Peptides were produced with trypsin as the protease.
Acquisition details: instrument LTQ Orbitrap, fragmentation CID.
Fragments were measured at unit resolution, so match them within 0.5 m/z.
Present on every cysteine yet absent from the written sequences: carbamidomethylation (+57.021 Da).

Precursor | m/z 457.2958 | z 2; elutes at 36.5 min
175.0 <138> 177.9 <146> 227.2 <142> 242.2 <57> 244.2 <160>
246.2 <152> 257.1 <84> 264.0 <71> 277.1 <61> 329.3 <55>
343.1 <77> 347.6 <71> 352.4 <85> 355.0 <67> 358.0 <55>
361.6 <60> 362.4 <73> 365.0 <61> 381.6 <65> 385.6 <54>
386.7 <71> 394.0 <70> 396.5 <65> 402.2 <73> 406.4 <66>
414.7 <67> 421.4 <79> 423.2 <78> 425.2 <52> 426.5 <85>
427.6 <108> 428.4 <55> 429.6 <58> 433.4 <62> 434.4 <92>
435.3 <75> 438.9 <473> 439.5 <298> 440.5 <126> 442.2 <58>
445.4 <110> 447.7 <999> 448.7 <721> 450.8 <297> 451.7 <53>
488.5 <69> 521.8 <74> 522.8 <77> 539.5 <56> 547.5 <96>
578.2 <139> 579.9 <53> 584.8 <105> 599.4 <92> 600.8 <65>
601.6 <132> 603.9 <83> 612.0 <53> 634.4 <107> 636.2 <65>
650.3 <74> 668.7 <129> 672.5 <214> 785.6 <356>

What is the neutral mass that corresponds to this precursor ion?
The value is 912.577 Da, the product of (m/z − 1.00728) and 2.

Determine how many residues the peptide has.
8 amino acid residues.

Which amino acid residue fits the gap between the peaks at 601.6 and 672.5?
Difference 70.9, in line with alanine (A) (residue mass 71.0).

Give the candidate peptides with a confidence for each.
KLALLEAR, probability 99%

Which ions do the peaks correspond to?
y1: 175.0
b2: 242.2
y2: 246.2
b4: 426.5
b5: 539.5
y5: 601.6
b6: 668.7
y6: 672.5
y7: 785.6